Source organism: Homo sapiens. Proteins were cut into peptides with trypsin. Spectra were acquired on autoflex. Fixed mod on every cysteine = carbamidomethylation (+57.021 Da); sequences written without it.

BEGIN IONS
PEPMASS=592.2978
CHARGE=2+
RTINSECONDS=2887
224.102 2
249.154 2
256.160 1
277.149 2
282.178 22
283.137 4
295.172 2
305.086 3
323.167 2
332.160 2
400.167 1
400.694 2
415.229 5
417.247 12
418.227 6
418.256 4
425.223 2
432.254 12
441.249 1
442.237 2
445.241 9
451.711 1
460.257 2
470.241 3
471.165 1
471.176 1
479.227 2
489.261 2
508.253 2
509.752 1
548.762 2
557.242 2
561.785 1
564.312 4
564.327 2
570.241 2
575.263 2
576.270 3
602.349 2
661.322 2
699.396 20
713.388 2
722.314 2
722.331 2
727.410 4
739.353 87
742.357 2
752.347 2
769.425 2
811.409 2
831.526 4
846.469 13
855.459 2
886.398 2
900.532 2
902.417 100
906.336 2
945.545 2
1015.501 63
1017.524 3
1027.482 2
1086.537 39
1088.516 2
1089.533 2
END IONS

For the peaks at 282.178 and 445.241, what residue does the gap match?
gap=163.063; residue=tyrosine (Y); residue mass=163.063

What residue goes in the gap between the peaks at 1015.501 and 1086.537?
The gap equals 71.036 and corresponds to alanine (A), which has a residue mass of 71.037.

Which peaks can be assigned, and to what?
902.417 = y7, 739.353 = y6, 1015.501 = y8, 1086.537 = y9, 282.178 = b3, 432.254 = y4, 417.247 = a4, 445.241 = b4, 415.229 = y4-NH3, 508.253 = y8^2, 752.347 = b6, 722.331 = y6-NH3, 575.263 = y5-NH3, 451.711 = y7^2, 471.165 = int(YFC)

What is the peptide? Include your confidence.
PALYFCGSIR [very strong]